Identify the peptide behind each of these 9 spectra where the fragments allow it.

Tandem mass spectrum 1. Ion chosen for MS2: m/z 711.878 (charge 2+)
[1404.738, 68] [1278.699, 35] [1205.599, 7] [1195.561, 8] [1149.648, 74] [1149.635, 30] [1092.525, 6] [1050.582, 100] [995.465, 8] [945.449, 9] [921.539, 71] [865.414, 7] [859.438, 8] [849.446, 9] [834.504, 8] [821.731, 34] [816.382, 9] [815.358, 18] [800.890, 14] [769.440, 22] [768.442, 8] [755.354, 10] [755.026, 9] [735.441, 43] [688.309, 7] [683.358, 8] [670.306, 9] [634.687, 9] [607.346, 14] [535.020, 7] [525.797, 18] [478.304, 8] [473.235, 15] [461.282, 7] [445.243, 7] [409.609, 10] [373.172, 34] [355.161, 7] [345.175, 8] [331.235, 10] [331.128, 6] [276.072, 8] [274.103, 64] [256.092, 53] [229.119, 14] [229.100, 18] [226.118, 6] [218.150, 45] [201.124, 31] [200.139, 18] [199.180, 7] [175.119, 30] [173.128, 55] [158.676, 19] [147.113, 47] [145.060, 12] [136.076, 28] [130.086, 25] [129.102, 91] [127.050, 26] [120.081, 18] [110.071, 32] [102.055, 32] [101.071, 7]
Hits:
1. GSEVESVKEFLAK (99%)
Matched peaks: 147.113 -> y1, 218.150 -> y2, 331.235 -> y3, 478.304 -> y4, 607.346 -> y5, 735.441 -> y6, 834.504 -> y7, 921.539 -> y8, 461.282 -> y8^2, 1050.582 -> y9, 525.797 -> y9^2, 1149.648 -> y10, 1278.699 -> y11, 683.358 -> y12^2, 145.060 -> b2, 274.103 -> b3, 373.172 -> b4, 688.309 -> b7, 945.449 -> b9, 473.235 -> b9^2, 1092.525 -> b10, 1205.599 -> b11, 129.102 -> y1-H2O, 130.086 -> y1-NH3, 200.139 -> y2-H2O, 201.124 -> y2-NH3, 127.050 -> b2-H2O, 256.092 -> b3-H2O, 355.161 -> b4-H2O, 670.306 -> b7-H2O, 345.175 -> a4, 229.119 -> internal EV, 102.055 -> E immonium, 120.081 -> F immonium

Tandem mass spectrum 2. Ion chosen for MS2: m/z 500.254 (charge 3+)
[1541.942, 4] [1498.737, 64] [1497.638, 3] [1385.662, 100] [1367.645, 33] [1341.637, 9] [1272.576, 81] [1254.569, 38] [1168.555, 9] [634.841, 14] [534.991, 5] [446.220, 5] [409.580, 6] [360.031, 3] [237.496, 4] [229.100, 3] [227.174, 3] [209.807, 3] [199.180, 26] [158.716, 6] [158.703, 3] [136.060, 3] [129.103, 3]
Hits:
1. LLGDSKM(+15.99)SFEDIK (60%)
Matched peaks: 1272.576 -> y11, 1385.662 -> y12, 227.174 -> b2, 129.103 -> y1-H2O, 1254.569 -> y11-H2O, 1367.645 -> y12-H2O, 199.180 -> a2, 1498.737 -> parent

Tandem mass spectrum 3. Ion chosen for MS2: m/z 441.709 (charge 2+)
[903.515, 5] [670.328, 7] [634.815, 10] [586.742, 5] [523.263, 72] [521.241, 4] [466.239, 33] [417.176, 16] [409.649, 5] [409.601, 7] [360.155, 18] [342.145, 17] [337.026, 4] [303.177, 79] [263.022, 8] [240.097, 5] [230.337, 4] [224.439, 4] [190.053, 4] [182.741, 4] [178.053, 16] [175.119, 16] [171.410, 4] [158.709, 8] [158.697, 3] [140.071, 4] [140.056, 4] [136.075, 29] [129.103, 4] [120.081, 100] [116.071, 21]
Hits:
1. (-17.03)-QTFGYGAR (99%)
Matched peaks: 175.119 -> y1, 303.177 -> y3, 466.239 -> y4, 523.263 -> y5, 670.328 -> y6, 360.155 -> b3, 417.176 -> b4, 342.145 -> b3-H2O, 120.081 -> F immonium, 136.075 -> Y immonium

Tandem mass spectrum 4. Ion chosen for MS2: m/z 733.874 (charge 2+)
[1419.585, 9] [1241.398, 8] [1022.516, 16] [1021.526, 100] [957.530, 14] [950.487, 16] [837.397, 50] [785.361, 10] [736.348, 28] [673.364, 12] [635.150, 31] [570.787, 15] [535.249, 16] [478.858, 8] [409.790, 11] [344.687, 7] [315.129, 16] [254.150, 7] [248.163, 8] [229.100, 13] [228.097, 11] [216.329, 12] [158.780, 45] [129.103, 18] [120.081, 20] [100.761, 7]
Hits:
1. GTSSIAITALM(+15.99)EEK (90%)
Matched peaks: 736.348 -> y6, 837.397 -> y7, 950.487 -> y8, 1021.526 -> y9, 129.103 -> y1-H2O, 957.530 -> y9-CH4SO, 228.097 -> b3-H2O, 315.129 -> b4-H2O

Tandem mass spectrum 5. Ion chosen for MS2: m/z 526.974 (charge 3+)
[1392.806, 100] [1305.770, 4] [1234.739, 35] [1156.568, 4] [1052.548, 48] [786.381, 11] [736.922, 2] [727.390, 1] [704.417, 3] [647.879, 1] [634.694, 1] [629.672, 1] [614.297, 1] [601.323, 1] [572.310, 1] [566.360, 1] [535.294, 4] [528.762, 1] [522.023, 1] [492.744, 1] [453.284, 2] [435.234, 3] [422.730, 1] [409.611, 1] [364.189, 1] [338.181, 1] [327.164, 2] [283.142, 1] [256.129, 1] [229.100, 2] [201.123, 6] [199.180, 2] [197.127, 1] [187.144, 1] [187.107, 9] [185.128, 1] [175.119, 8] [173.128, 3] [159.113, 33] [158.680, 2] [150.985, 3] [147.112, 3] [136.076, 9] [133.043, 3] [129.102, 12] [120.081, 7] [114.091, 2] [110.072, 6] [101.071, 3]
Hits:
1. SVSAPQQIINPIRR (90%)
Matched peaks: 175.119 -> y1, 1234.739 -> y10, 1305.770 -> y11, 1392.806 -> y12, 187.107 -> b2, 256.129 -> b3-H2O, 327.164 -> b4-H2O, 159.113 -> a2, 101.071 -> Q immonium

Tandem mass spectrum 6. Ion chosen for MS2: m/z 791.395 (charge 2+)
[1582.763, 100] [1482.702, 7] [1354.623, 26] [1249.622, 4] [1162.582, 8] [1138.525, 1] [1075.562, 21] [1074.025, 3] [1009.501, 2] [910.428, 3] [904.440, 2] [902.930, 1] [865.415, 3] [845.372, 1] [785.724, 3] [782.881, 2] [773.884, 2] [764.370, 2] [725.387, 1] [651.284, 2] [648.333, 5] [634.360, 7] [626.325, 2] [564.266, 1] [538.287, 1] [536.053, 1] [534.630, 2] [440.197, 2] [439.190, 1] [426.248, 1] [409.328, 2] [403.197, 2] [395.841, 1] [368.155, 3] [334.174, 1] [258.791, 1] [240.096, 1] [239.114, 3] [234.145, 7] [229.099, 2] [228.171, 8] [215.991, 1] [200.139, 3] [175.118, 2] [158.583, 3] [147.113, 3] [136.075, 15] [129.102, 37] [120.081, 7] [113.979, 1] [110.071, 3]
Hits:
1. VKSEEVFDEWVSK (99%)
Matched peaks: 147.113 -> y1, 234.145 -> y2, 648.333 -> y5, 910.428 -> y7, 1009.501 -> y8, 1138.525 -> y9, 1354.623 -> y11, 1482.702 -> y12, 228.171 -> b2, 129.102 -> y1-H2O, 782.881 -> parent-NH3^2, 120.081 -> F immonium

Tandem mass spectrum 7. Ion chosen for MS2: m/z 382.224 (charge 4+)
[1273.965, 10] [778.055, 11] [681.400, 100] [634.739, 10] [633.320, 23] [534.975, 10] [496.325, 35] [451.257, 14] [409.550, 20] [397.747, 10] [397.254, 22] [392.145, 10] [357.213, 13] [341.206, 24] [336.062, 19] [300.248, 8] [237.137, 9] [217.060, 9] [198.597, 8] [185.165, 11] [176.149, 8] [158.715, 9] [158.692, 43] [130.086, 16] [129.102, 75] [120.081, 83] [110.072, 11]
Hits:
1. VLKDEFLGQVHLK (90%)
Matched peaks: 397.254 -> y3, 496.325 -> y4, 681.400 -> y6, 341.206 -> y6^2, 397.747 -> y7^2, 129.102 -> y1-H2O, 130.086 -> y1-NH3, 185.165 -> a2, 357.213 -> internal LKD, 392.145 -> internal DEF, 110.072 -> H immonium, 120.081 -> F immonium

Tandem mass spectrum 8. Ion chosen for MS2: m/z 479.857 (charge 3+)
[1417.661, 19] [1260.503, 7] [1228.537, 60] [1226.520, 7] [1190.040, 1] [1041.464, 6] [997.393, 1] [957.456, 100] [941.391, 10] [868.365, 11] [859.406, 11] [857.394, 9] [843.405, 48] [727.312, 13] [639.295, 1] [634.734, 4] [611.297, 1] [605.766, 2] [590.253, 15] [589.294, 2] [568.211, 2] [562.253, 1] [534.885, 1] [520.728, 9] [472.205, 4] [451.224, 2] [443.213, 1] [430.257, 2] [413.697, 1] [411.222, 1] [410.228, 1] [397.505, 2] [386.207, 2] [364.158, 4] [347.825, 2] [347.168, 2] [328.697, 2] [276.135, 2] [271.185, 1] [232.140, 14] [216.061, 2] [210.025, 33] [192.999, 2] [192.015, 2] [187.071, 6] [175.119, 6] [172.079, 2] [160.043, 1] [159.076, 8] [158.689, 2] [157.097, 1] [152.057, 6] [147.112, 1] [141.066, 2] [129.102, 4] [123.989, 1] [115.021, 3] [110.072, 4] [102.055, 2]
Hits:
1. DEVNETC(+57.02)GEGDGR (90%)
Matched peaks: 175.119 -> y1, 232.140 -> y2, 347.168 -> y3, 590.253 -> y6, 102.055 -> E immonium

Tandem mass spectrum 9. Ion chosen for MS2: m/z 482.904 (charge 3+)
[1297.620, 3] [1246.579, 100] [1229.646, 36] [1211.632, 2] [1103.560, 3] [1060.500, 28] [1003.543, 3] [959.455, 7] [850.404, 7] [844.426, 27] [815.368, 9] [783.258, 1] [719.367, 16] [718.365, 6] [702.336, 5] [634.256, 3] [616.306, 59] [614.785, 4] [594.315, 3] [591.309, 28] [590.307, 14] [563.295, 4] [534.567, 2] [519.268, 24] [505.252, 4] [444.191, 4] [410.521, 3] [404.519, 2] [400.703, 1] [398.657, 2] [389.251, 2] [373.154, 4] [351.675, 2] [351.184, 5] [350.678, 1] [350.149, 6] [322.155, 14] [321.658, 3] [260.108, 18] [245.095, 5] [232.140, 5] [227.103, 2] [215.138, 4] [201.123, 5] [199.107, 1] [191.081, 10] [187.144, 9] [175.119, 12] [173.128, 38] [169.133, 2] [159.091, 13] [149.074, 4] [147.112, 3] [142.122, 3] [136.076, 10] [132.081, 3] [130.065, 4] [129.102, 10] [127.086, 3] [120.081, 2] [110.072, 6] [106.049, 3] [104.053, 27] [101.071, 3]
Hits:
1. SIWTDTPADRER (90%)
Matched peaks: 175.119 -> y1, 844.426 -> y7, 959.455 -> y8, 1060.500 -> y9, 1246.579 -> y10, 201.123 -> b2, 614.785 -> y10-H2O^2, 173.128 -> a2, 159.091 -> W immonium

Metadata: Sampled organism(s): Homo sapiens. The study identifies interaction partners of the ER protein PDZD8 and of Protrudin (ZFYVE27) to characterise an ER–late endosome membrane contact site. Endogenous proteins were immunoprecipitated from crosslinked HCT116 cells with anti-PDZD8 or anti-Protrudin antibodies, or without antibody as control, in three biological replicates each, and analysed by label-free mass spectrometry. Enzymatic digestion was performed using trypsin. Instrument used: Q Exactive Plus. Note that fragments of known charge are reported as if singly charged.